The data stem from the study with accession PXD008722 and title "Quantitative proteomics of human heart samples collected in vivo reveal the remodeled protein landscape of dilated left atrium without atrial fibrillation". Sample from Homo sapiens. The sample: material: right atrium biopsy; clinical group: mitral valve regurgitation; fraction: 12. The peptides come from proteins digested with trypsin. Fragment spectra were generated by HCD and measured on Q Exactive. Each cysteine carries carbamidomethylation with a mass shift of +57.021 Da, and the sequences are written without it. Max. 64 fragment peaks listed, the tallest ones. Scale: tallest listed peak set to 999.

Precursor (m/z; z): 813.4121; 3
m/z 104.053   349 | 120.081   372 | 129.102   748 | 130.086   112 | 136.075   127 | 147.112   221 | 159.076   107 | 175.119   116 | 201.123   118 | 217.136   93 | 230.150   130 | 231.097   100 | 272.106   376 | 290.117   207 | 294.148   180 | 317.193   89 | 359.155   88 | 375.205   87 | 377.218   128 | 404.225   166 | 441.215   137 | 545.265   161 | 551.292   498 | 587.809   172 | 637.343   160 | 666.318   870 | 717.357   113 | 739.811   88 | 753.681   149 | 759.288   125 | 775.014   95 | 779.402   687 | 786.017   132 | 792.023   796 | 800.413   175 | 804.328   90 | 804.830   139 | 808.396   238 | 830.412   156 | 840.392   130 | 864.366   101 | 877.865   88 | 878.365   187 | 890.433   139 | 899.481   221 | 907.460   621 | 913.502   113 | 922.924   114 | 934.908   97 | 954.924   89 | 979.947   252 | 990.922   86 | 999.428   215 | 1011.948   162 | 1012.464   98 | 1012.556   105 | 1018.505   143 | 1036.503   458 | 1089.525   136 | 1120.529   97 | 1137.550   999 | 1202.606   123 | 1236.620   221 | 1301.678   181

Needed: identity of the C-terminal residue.
Arginine, symbol R.

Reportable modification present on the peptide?
No, there is none to report.

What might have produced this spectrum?
ASMIDKAKEDIVTEQIDFSAAR 0.99

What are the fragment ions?
1137.550 y10+; 666.318 y6+; 779.402 y7+; 907.460 y8+; 551.292 y5+; 1036.503 y9+; 272.106 b3-H2O+; 120.081 immonium F; 104.053 immonium M; 1236.620 y11+; 290.117 b3+; 1301.678 b12+; 404.225 y4+; 545.265 b10++; 830.412 b15++; 890.433 y8-NH3+; 1089.525 b10+; 1202.606 b11+; 201.123 internal VT; 175.119 y1+; 717.357 b7+; 159.076 b2+; 231.097 internal TE; 1120.529 y10-NH3+; 317.193 y3+; 359.155 internal TEQ

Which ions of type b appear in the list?
b2, b3, b7, b10, b11, b12 and b15.

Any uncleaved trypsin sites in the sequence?
After K6 and K8; 2 in total.